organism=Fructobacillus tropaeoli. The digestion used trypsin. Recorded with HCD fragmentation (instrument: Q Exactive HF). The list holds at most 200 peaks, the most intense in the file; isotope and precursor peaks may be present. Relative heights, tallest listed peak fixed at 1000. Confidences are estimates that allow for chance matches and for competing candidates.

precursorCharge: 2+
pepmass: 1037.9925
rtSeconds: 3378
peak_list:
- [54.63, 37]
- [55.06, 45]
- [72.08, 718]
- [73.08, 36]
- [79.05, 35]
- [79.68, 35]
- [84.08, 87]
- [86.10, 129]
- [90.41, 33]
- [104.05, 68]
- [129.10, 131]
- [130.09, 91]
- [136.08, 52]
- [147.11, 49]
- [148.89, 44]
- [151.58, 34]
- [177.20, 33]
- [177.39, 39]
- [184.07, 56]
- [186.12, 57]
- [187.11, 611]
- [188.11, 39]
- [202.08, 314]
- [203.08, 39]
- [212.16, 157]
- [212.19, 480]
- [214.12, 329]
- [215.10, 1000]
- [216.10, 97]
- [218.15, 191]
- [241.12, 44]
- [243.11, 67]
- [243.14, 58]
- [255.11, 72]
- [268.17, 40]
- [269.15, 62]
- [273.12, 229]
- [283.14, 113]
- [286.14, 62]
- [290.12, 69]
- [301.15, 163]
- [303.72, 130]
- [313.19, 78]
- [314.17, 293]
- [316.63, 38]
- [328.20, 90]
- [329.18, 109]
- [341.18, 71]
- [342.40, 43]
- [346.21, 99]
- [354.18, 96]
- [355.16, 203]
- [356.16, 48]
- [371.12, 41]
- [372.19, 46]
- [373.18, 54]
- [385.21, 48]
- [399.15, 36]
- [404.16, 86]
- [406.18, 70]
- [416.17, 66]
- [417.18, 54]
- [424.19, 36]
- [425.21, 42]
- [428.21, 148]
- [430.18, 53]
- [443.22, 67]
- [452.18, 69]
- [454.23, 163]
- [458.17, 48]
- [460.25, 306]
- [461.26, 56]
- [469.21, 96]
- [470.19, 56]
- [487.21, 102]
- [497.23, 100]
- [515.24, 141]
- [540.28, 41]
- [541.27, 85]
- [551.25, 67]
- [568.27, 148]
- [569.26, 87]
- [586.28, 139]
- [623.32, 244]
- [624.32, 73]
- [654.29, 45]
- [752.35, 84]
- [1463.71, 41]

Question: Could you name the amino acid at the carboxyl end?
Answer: Lysine, K.

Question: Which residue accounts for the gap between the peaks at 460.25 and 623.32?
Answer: The gap comes to 163.07. The residue that fits is tyrosine (Y), residue mass 163.06.

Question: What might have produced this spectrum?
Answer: DVVNSAMASATYLEYNQAK (prob. 0.99)

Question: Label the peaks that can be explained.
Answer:
72.08: immonium V
73.08: immonium V+i
84.08: immonium K-17
86.10: immonium L/I
104.05: immonium M
129.10: y1-18
130.09: y1-17
136.08: immonium Y
147.11: y1
184.07: int. NS-18
186.12: int. VN-28
187.11: a2
188.11: a2+i
202.08: int. NS
203.08: int. AM
214.12: int. VN
215.10: b2
216.10: b2+i
218.15: y2
243.11: int. NQ
243.14: int. LE
255.11: int. NSA-18
273.12: int. NSA
283.14: int. VNS-18
290.12: int. SAM
301.15: int. VNS
313.19: int. VVN
314.17: b3
328.20: y3-18
329.18: y3-17
346.21: y3
372.19: int. VNSA
404.16: int. NSAM
428.21: b4
443.22: y4-17
460.25: y4
461.26: y4+i
497.23: b5-18
515.24: b5
568.27: b6-18
569.26: b6-17
586.28: b6
623.32: y5
624.32: y5+i
752.35: y6

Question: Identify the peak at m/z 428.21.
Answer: m/z 428.21: b4, the first 4 residues (DVVN), charge 1+.

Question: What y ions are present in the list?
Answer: y1, y2, y3, y4, y5 and y6.

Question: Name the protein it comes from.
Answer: Periplasmic component (OppA) (R53137_KAKDMLNK_01432, A0ABM9N0L3), residues 284 to 302 (shared; other genes: 1).

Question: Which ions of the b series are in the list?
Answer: b2, b3, b4, b5 and b6.